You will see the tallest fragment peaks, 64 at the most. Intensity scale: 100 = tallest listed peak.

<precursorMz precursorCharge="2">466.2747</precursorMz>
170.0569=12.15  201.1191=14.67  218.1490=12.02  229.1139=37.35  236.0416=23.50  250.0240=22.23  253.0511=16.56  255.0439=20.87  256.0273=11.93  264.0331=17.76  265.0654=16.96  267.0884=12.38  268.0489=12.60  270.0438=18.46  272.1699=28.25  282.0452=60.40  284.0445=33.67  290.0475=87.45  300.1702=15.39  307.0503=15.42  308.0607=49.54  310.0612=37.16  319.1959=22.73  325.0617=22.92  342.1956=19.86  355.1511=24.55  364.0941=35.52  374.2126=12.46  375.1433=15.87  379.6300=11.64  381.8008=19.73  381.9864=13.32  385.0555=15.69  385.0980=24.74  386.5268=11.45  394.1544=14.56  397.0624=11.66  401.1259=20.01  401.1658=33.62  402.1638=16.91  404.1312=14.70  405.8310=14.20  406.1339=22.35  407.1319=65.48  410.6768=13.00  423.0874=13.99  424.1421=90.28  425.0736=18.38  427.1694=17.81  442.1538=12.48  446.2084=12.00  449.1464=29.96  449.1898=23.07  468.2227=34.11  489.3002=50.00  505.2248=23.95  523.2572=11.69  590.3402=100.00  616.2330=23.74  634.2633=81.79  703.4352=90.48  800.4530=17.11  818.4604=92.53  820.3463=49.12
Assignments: 201.1191 (a2), 218.1490 (y2), 229.1139 (b2), 319.1959 (y3), 342.1956 (b3), 489.3002 (y5), 590.3402 (y6), 703.4352 (y7), 800.4530 (y8-H2O), 818.4604 (y8)
Interpretation: LDLTGLTAK
Probability: 0.99
PTMs: none
Precursor error: -4.0 ppm
Taxon: Pseudomonas phage
Precursor neutral mass: 930.535 Da
Residues the ladder does not order: G5-L6, A8-K9

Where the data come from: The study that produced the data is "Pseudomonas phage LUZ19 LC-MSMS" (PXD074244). The sample derives from Pseudomonas phage LUZ19. The protease here was trypsin. The instrument was impact II.